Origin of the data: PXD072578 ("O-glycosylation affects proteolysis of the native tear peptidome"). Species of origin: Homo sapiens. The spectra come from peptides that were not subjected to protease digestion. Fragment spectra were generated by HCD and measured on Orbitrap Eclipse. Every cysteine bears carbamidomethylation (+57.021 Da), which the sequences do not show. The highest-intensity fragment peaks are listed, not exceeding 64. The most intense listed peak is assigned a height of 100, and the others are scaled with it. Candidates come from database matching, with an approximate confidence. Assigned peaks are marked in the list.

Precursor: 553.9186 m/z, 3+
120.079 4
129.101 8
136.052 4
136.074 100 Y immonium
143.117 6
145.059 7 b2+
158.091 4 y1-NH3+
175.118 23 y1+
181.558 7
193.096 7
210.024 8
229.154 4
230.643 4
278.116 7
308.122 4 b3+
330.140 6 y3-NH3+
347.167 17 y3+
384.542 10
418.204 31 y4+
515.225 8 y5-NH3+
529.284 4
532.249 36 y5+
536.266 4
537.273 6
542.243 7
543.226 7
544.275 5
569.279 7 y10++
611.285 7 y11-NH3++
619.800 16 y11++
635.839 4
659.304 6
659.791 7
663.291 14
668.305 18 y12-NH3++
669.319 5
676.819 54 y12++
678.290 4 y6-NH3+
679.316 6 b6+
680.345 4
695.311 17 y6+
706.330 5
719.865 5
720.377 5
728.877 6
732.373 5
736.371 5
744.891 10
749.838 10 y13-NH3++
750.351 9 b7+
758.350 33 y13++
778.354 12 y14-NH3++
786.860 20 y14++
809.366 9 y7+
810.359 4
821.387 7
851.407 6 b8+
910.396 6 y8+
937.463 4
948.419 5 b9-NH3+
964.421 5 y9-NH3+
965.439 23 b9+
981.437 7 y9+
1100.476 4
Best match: SGYNTRATNYNAGDR, very high
Molecular formula: C67H102N24O26
Precursor mass error: -3.5 ppm
Explained intensity: 72%
Backbone bonds with an ion: 13 of 14
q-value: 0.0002
Protein match: Lysozyme C (LYZ, P61626)
Residues: 54-68
Residues whose order the peaks leave open: G13-D14